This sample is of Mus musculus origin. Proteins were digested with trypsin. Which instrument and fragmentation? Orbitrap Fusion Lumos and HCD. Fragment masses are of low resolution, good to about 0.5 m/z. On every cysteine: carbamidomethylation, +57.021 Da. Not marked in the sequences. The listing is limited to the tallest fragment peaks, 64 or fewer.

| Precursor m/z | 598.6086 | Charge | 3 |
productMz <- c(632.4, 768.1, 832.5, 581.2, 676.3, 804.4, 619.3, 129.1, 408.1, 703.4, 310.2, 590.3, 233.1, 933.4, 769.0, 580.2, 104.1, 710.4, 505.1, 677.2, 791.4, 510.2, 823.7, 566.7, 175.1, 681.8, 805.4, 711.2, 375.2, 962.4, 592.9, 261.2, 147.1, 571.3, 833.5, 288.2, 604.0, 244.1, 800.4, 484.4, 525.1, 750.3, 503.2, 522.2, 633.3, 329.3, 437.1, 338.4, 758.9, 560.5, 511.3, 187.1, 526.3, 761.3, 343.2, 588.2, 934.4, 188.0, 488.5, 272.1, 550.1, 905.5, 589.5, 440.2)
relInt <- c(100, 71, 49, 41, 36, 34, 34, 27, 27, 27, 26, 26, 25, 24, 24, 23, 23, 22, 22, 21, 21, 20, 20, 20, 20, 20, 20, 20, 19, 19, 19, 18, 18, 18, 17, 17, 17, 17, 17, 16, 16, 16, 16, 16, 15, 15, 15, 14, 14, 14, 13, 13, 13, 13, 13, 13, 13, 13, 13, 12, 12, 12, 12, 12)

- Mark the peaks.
  175.1 = y1+, 288.2 = y2+, 375.2 = y3+, 505.1 = b4+, 522.2 = y4+, 592.9 = parent-H2O+++, 619.3 = y5+, 676.3 = y6+, 677.2 = y6+ isotope, 703.4 = b6+, 791.4 = y7+, 804.4 = a7+, 832.5 = b7+, 833.5 = b7+ isotope, 905.5 = y9+, 962.4 = y10+

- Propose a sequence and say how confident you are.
  CSKEPTEGGGDGPFSLR
Assignment confidence: confident, 99%